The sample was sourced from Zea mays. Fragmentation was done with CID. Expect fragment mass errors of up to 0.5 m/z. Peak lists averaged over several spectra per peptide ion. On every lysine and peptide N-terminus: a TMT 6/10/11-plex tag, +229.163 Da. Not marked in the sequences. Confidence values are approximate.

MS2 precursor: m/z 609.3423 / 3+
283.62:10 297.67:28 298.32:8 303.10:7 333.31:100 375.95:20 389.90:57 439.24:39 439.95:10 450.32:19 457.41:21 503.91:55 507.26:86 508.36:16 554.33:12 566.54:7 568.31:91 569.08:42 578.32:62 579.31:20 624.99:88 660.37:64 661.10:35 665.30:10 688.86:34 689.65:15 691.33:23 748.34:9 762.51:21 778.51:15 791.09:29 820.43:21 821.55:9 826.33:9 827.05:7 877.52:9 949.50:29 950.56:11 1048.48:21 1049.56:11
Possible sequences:
- GIGHAIVEELAGFGAR, almost certain
Molecular formula: C79[13C]4H133N22[15N]O23
Share of listed intensity explained: 85%
Order taken from the database: G1-G3
Fragment annotation: {"303.10": "y3", "450.32": "y4", "507.26": "y5", "578.32": "y6", "691.33": "y7", "820.43": "y8", "949.50": "y9", "1048.48": "y10", "457.41": "b3", "297.67": "b4^2", "665.30": "b5", "333.31": "b5^2", "778.51": "b6", "389.90": "b6^2", "877.52": "b7", "503.91": "b8^2", "568.31": "b9^2", "624.99": "b10^2", "660.37": "b11^2", "688.86": "b12^2", "762.51": "b13^2", "791.09": "b14^2", "826.33": "b15^2", "439.24": "b7^2 or b3-18", "508.36": "y5+i", "579.31": "y6+i", "821.55": "y8+i", "950.56": "y9+i", "1049.56": "y10+i"}